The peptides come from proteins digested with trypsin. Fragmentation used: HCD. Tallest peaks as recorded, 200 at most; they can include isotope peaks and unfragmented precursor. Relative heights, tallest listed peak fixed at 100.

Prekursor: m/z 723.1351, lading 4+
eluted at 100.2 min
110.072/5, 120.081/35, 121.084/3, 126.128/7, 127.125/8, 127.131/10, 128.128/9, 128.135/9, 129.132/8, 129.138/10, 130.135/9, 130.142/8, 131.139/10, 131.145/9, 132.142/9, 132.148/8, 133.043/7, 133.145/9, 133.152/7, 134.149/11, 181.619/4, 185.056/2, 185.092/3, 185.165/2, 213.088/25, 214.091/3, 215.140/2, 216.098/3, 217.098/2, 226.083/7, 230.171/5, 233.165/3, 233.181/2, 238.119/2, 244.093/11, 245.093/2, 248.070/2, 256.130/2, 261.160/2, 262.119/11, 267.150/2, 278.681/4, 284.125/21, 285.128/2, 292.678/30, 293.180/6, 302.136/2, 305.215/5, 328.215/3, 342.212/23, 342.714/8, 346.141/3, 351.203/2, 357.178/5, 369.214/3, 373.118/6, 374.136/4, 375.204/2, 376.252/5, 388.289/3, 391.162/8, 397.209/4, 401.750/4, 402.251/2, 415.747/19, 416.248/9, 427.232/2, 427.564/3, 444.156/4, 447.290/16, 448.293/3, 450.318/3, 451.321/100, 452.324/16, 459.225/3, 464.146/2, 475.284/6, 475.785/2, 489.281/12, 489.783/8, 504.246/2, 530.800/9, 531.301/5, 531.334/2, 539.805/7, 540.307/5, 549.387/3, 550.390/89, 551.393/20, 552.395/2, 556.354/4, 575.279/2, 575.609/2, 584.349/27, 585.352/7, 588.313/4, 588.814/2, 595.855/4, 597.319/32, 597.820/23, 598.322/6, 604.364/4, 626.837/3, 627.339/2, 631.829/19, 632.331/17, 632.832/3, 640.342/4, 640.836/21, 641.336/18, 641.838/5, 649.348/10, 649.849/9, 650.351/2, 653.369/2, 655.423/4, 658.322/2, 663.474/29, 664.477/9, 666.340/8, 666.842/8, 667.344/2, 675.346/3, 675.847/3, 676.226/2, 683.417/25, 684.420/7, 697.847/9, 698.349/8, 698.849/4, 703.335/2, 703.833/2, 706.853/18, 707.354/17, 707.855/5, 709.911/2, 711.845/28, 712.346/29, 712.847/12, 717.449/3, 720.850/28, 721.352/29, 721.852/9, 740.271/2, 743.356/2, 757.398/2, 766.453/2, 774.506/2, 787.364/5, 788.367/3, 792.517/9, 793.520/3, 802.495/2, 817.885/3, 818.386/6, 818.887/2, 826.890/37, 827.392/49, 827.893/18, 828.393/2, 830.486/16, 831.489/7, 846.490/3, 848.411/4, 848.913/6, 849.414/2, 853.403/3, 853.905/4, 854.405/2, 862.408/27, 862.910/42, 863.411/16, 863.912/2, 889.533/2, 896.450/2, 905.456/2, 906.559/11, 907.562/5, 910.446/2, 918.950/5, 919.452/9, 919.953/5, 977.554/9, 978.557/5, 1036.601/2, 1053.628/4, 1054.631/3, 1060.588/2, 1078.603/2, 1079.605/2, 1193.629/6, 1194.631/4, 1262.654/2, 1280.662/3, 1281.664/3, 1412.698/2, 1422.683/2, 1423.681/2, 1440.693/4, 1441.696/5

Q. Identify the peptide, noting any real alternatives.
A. (tmtpro)-AAHVFFTDSC(cam)PDALFNELVK(tmtpro), probability 99%

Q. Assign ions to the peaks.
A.
  110.072 immonium H
  120.081 immonium F
  121.084 immonium F M+1
  126.128 tag reporter
  127.125 tag reporter
  127.131 tag reporter
  128.128 tag reporter
  128.135 tag reporter
  129.132 tag reporter
  129.138 tag reporter
  130.135 tag reporter
  130.142 tag reporter
  131.139 tag reporter
  131.145 tag reporter
  132.142 tag reporter
  132.148 tag reporter
  133.043 immonium C(cam)
  133.145 tag reporter
  133.152 tag reporter
  134.149 tag reporter
  185.092 int PD-CO
  213.088 int PD
  214.091 int PD M+1
  216.098 int NE-CO
  226.083 int NE-H2O
  233.165 int LF-CO
  244.093 int NE
  248.070 int SC(cam)
  261.160 int LF
  262.119 int FN
  284.125 int PDA
  285.128 int PDA M+1
  292.678 b3++
  293.180 b3++ M+1
  305.215 tag ion
  342.212 b4++
  342.714 b4++ M+1
  357.178 int NEL
  373.118 int C(cam)PD
  375.204 int LFN
  376.252 b1+
  391.162 int FNE
  397.209 int PDAL
  415.747 b5++
  416.248 b5++ M+1
  444.156 int C(cam)PDA
  447.290 b2+
  448.293 b2+ M+1
  451.321 y1+
  452.324 y1+ M+1
  464.146 int TDSC(cam)
  489.281 b6++
  489.783 b6++ M+1
  504.246 int LFNE
  530.800 b7-H2O++
  531.301 b7-H2O++ M+1
  539.805 b7++
  540.307 b7++ M+1
  550.390 y2+
  551.393 y2+ M+1
  552.395 y2+ M+2
  556.354 a3+
  584.349 b3+
  585.352 b3+ M+1
  588.313 b8-H2O++
  588.814 b8-H2O++ M+1
  597.319 b8++
  597.820 b8++ M+1
  598.322 b8++ M+2
  631.829 b9-H2O++
  632.331 b9-H2O++ M+1
  632.832 b9-H2O++ M+2
  640.836 b9++
  641.336 b9++ M+1
  641.838 b9++ M+2
  655.423 a4+
  658.322 int PDALFN
  663.474 y3+
  664.477 y3+ M+1
  683.417 b4+
  684.420 b4+ M+1
  711.845 b10-H2O++
  712.346 b10-H2O++ M+1
  712.847 b10-H2O++ M+2
  720.850 b10++
  721.352 b10++ M+1
  721.852 b10++ M+2
  774.506 y4-H2O+
  792.517 y4+
  793.520 y4+ M+1
  802.495 a5+
  817.885 b12-H2O++
  818.386 b12-H2O++ M+1
  818.887 b12-H2O++ M+2
  826.890 b12++
  827.392 b12++ M+1
  827.893 b12++ M+2
  828.393 b12++ M+3
  830.486 b5+
  831.489 b5+ M+1
  853.403 b13-H2O++
  853.905 b13-H2O++ M+1
  854.405 b13-H2O++ M+2
  862.408 b13++
  862.910 b13++ M+1
  863.411 b13++ M+2
  863.912 b13++ M+3
  889.533 y5-NH3+
  906.559 y5+
  907.562 y5+ M+1
  918.950 b14++
  919.452 b14++ M+1
  919.953 b14++ M+2
  977.554 b6+
  978.557 b6+ M+1
  1036.601 y6-NH3+
  1053.628 y6+
  1054.631 y6+ M+1
  1060.588 b7-H2O+
  1078.603 b7+
  1079.605 b7+ M+1
  1193.629 b8+
  1194.631 b8+ M+1
  1262.654 b9-H2O+
  1280.662 b9+
  1281.664 b9+ M+1
  1412.698 a10+
  1422.683 b10-H2O+
  1423.681 b10-H2O+ M+1
  1440.693 b10+
  1441.696 b10+ M+1

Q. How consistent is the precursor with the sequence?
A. m/z calculated: 723.1330. Resulting error: +2.9 ppm.

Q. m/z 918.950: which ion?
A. That peak, m/z 918.950, is b14++: the first 14 residues (AAHVFFTDSCPDAL), charge 2+.